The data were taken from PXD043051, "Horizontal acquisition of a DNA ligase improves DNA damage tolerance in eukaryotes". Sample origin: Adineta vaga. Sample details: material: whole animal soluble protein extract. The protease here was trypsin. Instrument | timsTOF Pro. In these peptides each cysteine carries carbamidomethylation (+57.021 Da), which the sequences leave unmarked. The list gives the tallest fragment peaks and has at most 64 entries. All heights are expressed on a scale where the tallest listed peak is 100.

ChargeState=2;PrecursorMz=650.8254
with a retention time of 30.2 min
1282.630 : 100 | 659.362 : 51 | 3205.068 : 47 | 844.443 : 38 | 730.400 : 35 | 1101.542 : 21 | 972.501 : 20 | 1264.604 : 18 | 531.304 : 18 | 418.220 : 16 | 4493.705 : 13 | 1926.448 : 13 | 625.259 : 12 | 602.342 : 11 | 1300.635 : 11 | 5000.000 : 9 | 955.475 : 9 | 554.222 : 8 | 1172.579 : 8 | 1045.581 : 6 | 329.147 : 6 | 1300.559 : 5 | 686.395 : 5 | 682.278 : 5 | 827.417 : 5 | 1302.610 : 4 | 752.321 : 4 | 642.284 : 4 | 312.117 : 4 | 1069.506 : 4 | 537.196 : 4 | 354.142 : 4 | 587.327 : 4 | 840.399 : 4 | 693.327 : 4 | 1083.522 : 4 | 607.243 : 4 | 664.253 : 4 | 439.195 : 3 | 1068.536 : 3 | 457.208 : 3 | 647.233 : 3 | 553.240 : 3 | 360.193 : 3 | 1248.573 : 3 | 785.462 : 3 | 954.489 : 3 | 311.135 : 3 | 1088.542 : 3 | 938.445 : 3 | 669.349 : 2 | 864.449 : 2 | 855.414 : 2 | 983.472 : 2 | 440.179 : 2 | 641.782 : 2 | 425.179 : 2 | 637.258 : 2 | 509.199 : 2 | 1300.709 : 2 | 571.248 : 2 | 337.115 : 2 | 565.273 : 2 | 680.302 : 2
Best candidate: QAEQNAGALGWR 0.99
Formula: C55H85N19O18; Theoretical neutral mass: 1299.6320 Da; Precursor error: +3.3 ppm; Backbone bonds with an ion: 9 of 11; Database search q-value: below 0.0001; Precursor neutral mass: 1299.636 Da; Residues the ladder does not order: G10-R12
Ion assignments:
- 659.362: y(6)
- 844.443: y(8)
- 730.400: y(7)
- 1101.542: y(10)
- 972.501: y(9)
- 531.304: y(4)
- 418.220: y(3)
- 625.259: b(6)-17
- 602.342: y(5)
- 1300.635: precursor
- 955.475: y(9)-17
- 554.222: b(5)-17
- 1172.579: y(11)
- 329.147: b(3)
- 682.278: b(7)-17
- 827.417: y(8)-17
- 642.284: b(6)
- 312.117: b(3)-17
- 439.195: b(4)-18
- 457.208: b(4)
- 553.240: b(5)-18
- 311.135: b(3)-18
- 440.179: b(4)-17
- 571.248: b(5)